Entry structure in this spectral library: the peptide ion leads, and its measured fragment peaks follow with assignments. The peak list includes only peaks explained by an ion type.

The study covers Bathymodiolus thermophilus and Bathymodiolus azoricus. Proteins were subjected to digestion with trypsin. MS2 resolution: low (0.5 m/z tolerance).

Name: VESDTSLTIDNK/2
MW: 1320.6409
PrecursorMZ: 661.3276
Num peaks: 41
201.14 77 a2
229.15 167 b2
261.20 114 y2
316.24 33 b3
359.27 35 y3-NH3
376.28 203 y3
377.22 19 y3 13C
431.26 83 b4
489.27 175 y4
504.21 28 a5
514.20 62 b5-H2O
532.26 75 b5
573.32 49 y5-NH3
590.34 403 y5
601.24 43 b6-H2O
619.34 45 b6
652.47 999 precursor-H2O^2+
703.44 147 y6
714.42 105 b7-H2O
715.42 28 b7-H2O 13C
732.34 177 b7
733.45 51 b7 13C
790.47 208 y7
791.48 99 y7 13C
815.40 55 b8-H2O
816.49 33 b8-H2O 13C
833.44 43 b8
891.46 170 y8
892.53 66 y8 13C
928.48 71 b9-H2O
929.59 39 b9-H2O 13C
946.45 41 b9
988.57 27 y9-H2O
1006.52 102 y9
1007.50 43 y9 13C
1061.45 71 b10
1062.55 43 b10 13C
1075.62 77 y10-H2O
1093.50 866 y10
1094.53 439 y10 13C
1175.54 20 b11
Match confidence: 99%

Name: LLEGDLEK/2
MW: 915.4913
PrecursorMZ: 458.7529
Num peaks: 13
199.16 227 a2
227.18 281 b2
345.86 28 y6^2+
356.36 41 b3
402.16 21 y7^2+
561.30 137 y5
562.31 30 y5 13C
672.45 24 y6-H2O
690.36 999 y6
691.39 291 y6 13C
770.48 16 b7
803.48 50 y7
804.52 20 y7 13C
Match confidence: 99%

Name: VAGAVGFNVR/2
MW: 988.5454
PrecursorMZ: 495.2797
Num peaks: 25
171.14 80 b2
175.15 37 y1
200.20 33 a3
228.21 69 b3
271.31 112 a4
274.32 24 y2
299.25 257 b4
370.26 172 y3-H2O or a5
388.16 74 y3
398.35 504 b5
399.38 100 b5 13C
410.42 85 y8^2+
455.37 113 b6
486.06 269 precursor-H2O^2+
535.32 135 y4
536.27 30 y4 13C
592.34 999 y5
593.36 236 y5 13C
602.37 51 b7
691.39 455 y6
692.44 131 y6 13C
762.43 51 y7
819.47 382 y8
820.46 122 y8 13C
890.55 31 y9
Match confidence: 99%

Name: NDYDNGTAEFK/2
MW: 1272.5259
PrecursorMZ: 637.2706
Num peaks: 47
212.09 25 b2-H2O
230.10 196 b2
294.26 276 y2
393.19 405 b3
394.21 74 b3 13C
423.30 153 y3
491.19 85 b4-NH3
494.30 162 y4
495.33 36 y4 13C
508.16 172 b4
509.18 30 b4 13C
522.60 111 y9^2+
580.34 135 y10^2+
595.35 95 y5
596.48 31 y5 13C
605.22 65 b5-NH3
622.14 101 b5
628.49 999 precursor-H2O^2+
652.35 310 y6
653.31 85 y6 13C
662.29 36 b6-NH3
679.15 27 b6
749.40 25 y7-NH3
763.34 91 b7-NH3
766.37 406 y7
767.37 151 y7 13C
780.32 44 b7
834.29 57 b8-NH3
851.42 36 b8
863.39 41 y8-H2O
864.40 57 y8-NH3
881.40 859 y8
882.38 338 y8 13C
962.41 58 b9-H2O
963.30 118 b9-NH3
964.30 35 b9-NH3 13C
980.28 162 b9
981.32 72 b9 13C
1026.52 45 y9-H2O
1027.40 102 y9-NH3
1028.34 25 y9-NH3 13C
1044.41 859 y9
1045.42 425 y9 13C
1110.42 46 b10-NH3
1127.31 82 b10
1128.41 39 b10 13C
1159.50 42 y10
Match confidence: 99%

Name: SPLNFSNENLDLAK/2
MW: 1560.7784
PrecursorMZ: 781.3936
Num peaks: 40
280.23 54 b3-H2O
298.34 73 b3
331.35 108 y3
395.34 73 b4-NH3
412.37 91 b4
446.37 184 y4
531.38 55 a5
542.38 115 b5-NH3 or y5-NH3
559.38 369 b5 or y5
618.45 221 a6
629.42 110 b6-NH3
646.48 54 b6
673.58 309 y6
674.66 102 y6 13C
689.49 250 y12^2+
738.22 295 y13^2+
772.24 683 precursor-H2O^2+
802.54 162 y7
872.48 57 b8-NH3
889.40 81 b8
916.53 294 y8
917.62 136 y8 13C
985.61 139 y9-H2O or b9-H2O
1003.54 999 y9
1004.52 466 y9 13C
1116.66 77 b10
1133.64 57 y10-NH3
1150.60 588 y10
1151.70 367 y10 13C
1231.67 136 b11
1232.65 70 b11 13C
1264.75 431 y11
1265.61 266 y11 13C
1344.66 102 b12
1345.73 57 b12 13C
1377.86 122 y12
1378.93 103 y12 13C
1398.84 77 b13-NH3
1415.82 72 b13
1416.74 69 b13 13C
Match confidence: 99%

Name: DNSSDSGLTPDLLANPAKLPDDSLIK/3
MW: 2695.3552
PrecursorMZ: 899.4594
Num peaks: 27
386.22 25 b4-H2O
460.31 30 y4
501.21 40 b5-H2O
519.18 17 b5
588.20 23 b6-H2O
663.28 29 b7
758.33 46 b8-H2O
759.27 105 b8-NH3 or y22-H2O^3+
776.34 64 b8
777.33 29 b8 13C
787.47 73 y7
788.58 37 y7 13C
804.70 45 y15^2+
859.30 86 b9-H2O
877.44 90 b9
878.40 39 b9 13C
883.51 26 y8-NH3
910.79 436 y17^2+
961.31 999 y18^2+
1017.81 309 y19^2+
1046.35 689 y20^2+
1089.83 609 y21^2+
1147.41 449 y22^2+
1190.91 496 y23^2+
1196.81 32 y11
1234.42 350 y24^2+
1386.66 23 b14
Match confidence: 99%